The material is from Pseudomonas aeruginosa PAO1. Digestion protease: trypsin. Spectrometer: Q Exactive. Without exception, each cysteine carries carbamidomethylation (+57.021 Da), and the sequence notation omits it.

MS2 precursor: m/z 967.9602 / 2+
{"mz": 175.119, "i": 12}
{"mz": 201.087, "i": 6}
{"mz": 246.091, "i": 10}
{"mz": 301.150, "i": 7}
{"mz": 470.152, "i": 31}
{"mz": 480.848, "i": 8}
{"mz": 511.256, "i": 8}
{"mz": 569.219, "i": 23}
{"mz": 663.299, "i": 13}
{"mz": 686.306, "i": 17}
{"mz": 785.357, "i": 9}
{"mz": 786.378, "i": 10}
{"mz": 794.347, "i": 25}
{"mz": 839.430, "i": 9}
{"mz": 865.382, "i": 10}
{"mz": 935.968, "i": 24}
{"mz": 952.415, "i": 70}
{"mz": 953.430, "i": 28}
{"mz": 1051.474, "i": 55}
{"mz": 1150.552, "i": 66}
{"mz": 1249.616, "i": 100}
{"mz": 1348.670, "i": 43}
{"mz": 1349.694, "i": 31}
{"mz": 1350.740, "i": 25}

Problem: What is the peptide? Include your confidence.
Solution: EAGDDVVVVVSAMSGETNR (almost certain)

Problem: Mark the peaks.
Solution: 175.119 y(1); 663.299 y(6); 794.347 y(7); 865.382 y(8); 952.415 y(9); 1051.474 y(10); 1150.552 y(11); 1249.616 y(12); 1348.670 y(13); 201.087 b(2); 686.306 b(7); 785.357 b(8); 470.152 b(5)-H2O; 569.219 b(6)-H2O

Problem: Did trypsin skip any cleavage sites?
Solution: Count: 0.

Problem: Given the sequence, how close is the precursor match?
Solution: Compared with the calculated m/z (967.9598), the error amounts to +0.4 ppm.